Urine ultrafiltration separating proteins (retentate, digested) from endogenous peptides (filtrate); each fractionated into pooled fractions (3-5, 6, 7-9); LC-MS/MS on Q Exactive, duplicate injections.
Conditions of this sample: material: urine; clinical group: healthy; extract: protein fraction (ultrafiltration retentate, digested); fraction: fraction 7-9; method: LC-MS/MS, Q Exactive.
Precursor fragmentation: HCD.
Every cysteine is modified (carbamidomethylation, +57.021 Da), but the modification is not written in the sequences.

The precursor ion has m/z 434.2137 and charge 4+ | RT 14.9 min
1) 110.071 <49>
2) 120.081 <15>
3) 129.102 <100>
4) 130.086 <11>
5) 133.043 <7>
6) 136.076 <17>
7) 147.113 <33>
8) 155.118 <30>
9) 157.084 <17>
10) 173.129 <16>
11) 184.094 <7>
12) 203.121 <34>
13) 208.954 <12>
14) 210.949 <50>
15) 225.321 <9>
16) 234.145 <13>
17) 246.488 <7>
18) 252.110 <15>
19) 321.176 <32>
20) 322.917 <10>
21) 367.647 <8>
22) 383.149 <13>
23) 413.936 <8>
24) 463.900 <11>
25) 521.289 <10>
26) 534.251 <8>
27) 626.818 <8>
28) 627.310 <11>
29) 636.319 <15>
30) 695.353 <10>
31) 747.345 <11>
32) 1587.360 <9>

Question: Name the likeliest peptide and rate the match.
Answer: VMNHICSKQDSISSK
Match confidence: secure, 99%

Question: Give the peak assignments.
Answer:
* 110.071 = immonium H
* 129.102 = y1-18
* 130.086 = y1-17
* 133.043 = immonium C(cam)
* 147.113 = y1
* 203.121 = a2
* 234.145 = y2
* 321.176 = y3
* 383.149 = internal-MNH
* 463.900 = y12^3
* 521.289 = y5
* 626.818 = y11^2
* 636.319 = y6
* 695.353 = y12^2
* 747.345 = y7-17

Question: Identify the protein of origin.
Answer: Afamin (AFM, P43652), residues 284 to 298.